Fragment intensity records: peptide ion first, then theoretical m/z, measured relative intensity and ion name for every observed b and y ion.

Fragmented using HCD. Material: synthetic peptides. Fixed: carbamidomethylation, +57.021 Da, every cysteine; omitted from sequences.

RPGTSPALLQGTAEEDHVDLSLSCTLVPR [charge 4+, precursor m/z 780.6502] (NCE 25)
175.119	3	y1
272.172	36	y2
371.240	19	y3
373.205	3	y6++
390.722	17	b8++
416.721	4	y7++
447.264	28	b9++
484.324	10	y4
511.293	14	b10++
539.804	5	b11++
585.372	13	y5
590.328	3	b12++
625.846	4	b13++
667.352	20	b7
745.403	14	y6
780.436	100	b8
780.721	89	y21+++
832.435	23	y7
893.520	16	b9
935.454	9	y16++
945.519	4	y8
970.973	8	y17++
987.979	4	b19++
1021.497	5	y18++
1032.551	11	y9
1044.521	4	b20++
1050.007	40	y19++
1088.037	19	b21++
1114.037	15	y20++

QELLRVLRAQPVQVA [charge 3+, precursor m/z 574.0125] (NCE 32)
189.123	12	y2
258.108	1	b2
604.367	21	b10++
652.893	1	b11++
702.428	54	b12++
731.964	3	y13++
766.457	100	b13++
796.486	2	y14++
815.991	7	b14++

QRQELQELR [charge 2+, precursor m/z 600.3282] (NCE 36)
175.119	63	y1
285.167	15	b2
288.203	100	y2
328.180	4	b5++
392.209	5	b6++
413.226	2	b3
417.246	14	y3
456.730	2	b7++
536.299	7	y8++
542.268	19	b4
545.304	20	y4
655.352	17	b5
658.388	33	y5
783.411	20	b6
787.431	23	y6
912.453	67	b7
915.489	36	y7
1025.537	12	b8

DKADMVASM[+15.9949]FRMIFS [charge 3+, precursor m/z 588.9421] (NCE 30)
106.050	58	y1
244.129	7	b2
253.118	55	y2
366.173	7	b7++
430.193	17	b4
561.234	32	b5
634.792	15	b11++
660.302	32	b6
668.317	11	y11++
700.312	100	b12++
731.339	21	b7
756.854	56	b13++
800.412	14	y6
825.396	7	y14++
830.388	15	b14++
1034.480	9	y8

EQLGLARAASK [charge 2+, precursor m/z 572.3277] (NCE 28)
147.113	31	y1
234.145	31	y2
258.108	100	b2
371.193	17	b3
428.214	9	b4
443.777	29	y9++
507.806	32	y10++
532.320	11	y5
541.298	10	b5
603.357	38	y6
716.441	10	y7
773.463	100	y8
839.473	8	b8
886.547	94	y9
910.510	22	b9
997.543	14	b10

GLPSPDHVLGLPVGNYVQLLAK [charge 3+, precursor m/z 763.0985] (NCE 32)
147.113	32	y1
171.113	31	b2
218.150	25	y2
268.166	38	b3
331.234	22	y3
402.206	23	b8++
458.748	21	b9++
572.377	31	y5
601.351	72	y11++
671.445	30	y6
803.405	35	b8
808.925	17	b16++
858.459	46	b17++
916.489	96	b9
948.551	26	y8
973.510	21	b10
1005.573	100	y9
1086.594	75	b11
1104.641	29	y10
1201.694	65	y11

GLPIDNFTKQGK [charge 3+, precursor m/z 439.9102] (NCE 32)
147.113	16	y1
171.113	39	b2
204.134	29	y2
281.171	4	y5++
332.193	36	y3
354.706	7	y6++
411.727	27	y7++
460.288	43	y4
469.241	77	y8++
525.783	89	y9++
561.336	61	y5
574.309	72	y10++
708.404	29	y6
822.447	33	y7
937.474	100	y8
1050.558	23	y9

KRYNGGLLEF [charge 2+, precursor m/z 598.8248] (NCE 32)
166.086	42	y1
285.203	3	b2
295.129	7	y2
338.680	6	b6++
395.222	35	b7++
451.764	24	b8++
516.285	29	b9++
562.310	7	b4
619.331	3	b5
676.353	21	b6
789.437	100	b7
902.521	67	b8
1031.563	31	b9
1068.547	2	y9

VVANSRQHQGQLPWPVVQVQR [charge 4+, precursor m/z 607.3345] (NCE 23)
175.119	3	y1
199.144	2	b2
265.656	1	y4++
303.178	4	y2
315.190	7	y5++
402.246	9	y3
402.543	2	b11+++
413.251	67	y7++
440.237	5	b12+++
472.588	6	b13+++
510.770	1	b9++
530.305	23	y4
534.615	16	b14+++
539.281	1	b10++
554.817	1	y9++
557.974	9	y14+++
566.966	9	b15+++
599.988	3	b16+++
600.660	1	y15+++
603.310	12	b11++
629.373	50	y5
633.011	1	b17+++
659.852	80	b12++
708.379	18	b13++
719.719	1	y18+++
728.441	17	y6
743.398	4	y19+++
755.416	1	b7
801.418	100	b14++
825.494	45	y7
849.945	1	b15++
892.475	1	b8
899.479	16	b16++
900.487	8	y15++
949.013	2	b17++
1011.573	1	y8
1013.042	1	b18++
1020.533	1	b9
1205.613	1	b11
1318.698	1	b12

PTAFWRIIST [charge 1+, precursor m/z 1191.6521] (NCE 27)
270.145	19	b3
417.213	27	b4
603.293	37	b5
759.394	89	b6
872.478	33	b7
985.562	32	b8
1072.594	100	b9

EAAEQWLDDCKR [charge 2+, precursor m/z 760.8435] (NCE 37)
175.119	59	y1
201.087	100	b2
272.124	27	b3
303.214	11	y2
401.167	7	b4
403.695	4	y6++
463.245	66	y3
496.735	7	y7++
529.225	5	b5
578.271	76	y4
693.298	81	y5
806.383	94	y6
992.462	96	y7
1120.520	28	y8
1249.563	13	y9
1320.600	12	y10

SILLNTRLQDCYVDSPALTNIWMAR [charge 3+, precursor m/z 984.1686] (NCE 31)
175.119	23	y1
201.123	50	b2
246.156	10	y2
314.207	47	b3
377.197	12	y3
427.292	7	b4
563.276	39	y4
586.816	34	y10++
630.332	5	y11++
657.845	7	b11++
676.360	11	y5
790.403	28	y6
798.483	10	b7
891.451	64	y7
911.567	6	b8
1004.535	35	y8
1039.626	18	b9
1075.572	24	y9
1154.653	25	b10
1172.625	100	y10
1205.586	8	y20++
1259.656	34	y11
1262.607	8	y21++
1314.683	11	b11
1319.149	7	y22++
1374.683	56	y12
1375.691	39	y23++
1473.752	14	y13
1477.747	13	b12
1576.815	8	b13
1691.842	11	b14
1778.874	9	b15

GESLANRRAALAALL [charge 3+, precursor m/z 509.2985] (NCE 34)
132.102	38	y1
187.071	1	b2
245.186	7	y2
274.103	1	b3
387.187	1	b4
442.738	1	b8++
458.225	1	b5
478.257	1	b9++
513.776	1	b10++
570.318	6	b11++
605.836	40	b12++
641.355	100	b13++
670.412	3	y13++
697.897	27	b14++
728.369	1	b7
1139.628	1	b11
1210.665	1	b12
1281.702	1	b13